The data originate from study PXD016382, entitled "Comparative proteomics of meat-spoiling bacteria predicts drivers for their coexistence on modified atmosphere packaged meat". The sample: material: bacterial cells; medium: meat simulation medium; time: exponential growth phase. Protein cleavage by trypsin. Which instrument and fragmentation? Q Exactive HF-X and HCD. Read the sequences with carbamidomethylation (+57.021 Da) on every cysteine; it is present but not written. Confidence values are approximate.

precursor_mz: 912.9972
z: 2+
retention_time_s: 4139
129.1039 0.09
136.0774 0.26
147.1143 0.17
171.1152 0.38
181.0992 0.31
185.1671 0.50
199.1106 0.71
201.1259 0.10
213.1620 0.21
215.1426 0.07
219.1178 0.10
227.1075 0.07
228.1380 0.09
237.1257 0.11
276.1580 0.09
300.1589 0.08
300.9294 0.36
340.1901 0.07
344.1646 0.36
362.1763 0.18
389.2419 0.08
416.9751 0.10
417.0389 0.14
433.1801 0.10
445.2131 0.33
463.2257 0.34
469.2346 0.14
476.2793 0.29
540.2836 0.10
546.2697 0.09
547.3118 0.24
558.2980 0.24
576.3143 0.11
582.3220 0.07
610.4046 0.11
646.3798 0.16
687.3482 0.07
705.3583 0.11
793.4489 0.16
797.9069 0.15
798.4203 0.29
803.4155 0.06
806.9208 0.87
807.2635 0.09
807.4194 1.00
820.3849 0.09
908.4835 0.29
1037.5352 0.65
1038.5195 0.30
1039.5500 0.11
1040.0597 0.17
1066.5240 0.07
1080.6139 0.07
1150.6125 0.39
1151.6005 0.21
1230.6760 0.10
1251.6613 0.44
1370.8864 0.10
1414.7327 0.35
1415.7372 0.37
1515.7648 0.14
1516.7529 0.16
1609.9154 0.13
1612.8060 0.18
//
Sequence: LVPTYTIEDFVASLEK (99%)
PTMs: none; Monoisotopic mass: 1823.9557 Da; Precursor mass error: +13.2 ppm; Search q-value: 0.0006; Precursor neutral mass: 1823.980 Da; Residues whose order the peaks leave open: L1-V2
Assignments: 147.11 y1+, 276.16 y2+, 389.24 y3+, 476.28 y4+, 547.31 y5+, 646.38 y6+, 793.45 y7+, 908.48 y8+, 1037.54 y9+, 1150.61 y10+, 1251.66 y11+, 1414.73 y12+, 1515.76 y13+, 1612.81 y14+, 806.92 y14++, 213.16 b2+, 129.10 y1-H2O+, 797.91 y14-H2O++, 185.17 a2+, 344.16 int PTY-H2O, 362.18 int PTY, 463.23 int PTYT, 136.08 immonium Y, 807.42 y14++ iso1, 1415.74 y12+ iso1